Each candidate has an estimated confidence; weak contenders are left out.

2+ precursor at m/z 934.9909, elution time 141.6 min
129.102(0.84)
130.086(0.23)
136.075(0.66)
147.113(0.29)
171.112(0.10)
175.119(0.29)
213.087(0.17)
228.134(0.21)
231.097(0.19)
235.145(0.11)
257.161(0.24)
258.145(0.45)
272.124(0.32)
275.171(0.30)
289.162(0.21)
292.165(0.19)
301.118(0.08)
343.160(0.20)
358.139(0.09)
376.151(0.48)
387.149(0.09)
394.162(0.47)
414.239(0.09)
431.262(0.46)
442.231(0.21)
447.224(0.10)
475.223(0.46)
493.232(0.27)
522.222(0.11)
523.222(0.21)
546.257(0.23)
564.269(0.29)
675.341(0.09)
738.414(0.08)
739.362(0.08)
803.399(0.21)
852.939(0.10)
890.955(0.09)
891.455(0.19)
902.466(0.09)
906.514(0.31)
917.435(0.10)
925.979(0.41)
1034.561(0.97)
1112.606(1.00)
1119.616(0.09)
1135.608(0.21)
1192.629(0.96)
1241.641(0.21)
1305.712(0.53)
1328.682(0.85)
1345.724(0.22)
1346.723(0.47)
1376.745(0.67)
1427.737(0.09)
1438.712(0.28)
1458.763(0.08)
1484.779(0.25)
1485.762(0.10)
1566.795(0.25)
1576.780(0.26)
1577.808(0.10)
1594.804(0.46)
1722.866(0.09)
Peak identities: 175.119 y1, 289.162 y2, 475.223 y4, 675.341 y6, 803.399 y7, 902.466 y8, 1112.606 y10, 1241.641 y11, 1328.682 y12, 1427.737 y13, 1484.779 y14, 272.124 b3, 442.231 b5, 739.362 b8-H2O, 1376.745 b14-H2O, 925.979 parent-H2O^2+, 228.134 int. GLG, 258.145 int. TVG, 343.160 int. DGLG
Best candidate: VDGLGVSEPLVQTVGENR
Match confidence: almost certain, 99%
Modifications: none; Share of listed intensity explained: 34%; Bonds covered: 12 of 17; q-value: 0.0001; Precursor neutral mass: 1867.967 Da; Order not shown by the fragments: V1-G3, P9-L10, T13-V14, G15-E16

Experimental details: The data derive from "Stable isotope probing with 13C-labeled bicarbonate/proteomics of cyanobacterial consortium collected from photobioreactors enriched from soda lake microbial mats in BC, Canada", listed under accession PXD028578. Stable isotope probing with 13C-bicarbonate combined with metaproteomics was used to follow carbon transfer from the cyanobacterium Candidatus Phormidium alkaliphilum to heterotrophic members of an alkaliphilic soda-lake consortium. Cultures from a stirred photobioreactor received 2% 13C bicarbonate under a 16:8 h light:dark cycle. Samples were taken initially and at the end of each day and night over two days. The sample: organism: cyanobacterial consortium (Candidatus Phormidium alkaliphilum with heterotrophic bacteria); material: cell pellet; treatment: 13C-bicarbonate (2% 13C); setting: stirred photobioreactor, 16:8 h light:dark. Enzymatic digestion was performed using trypsin. Acquired on Q Exactive with HCD.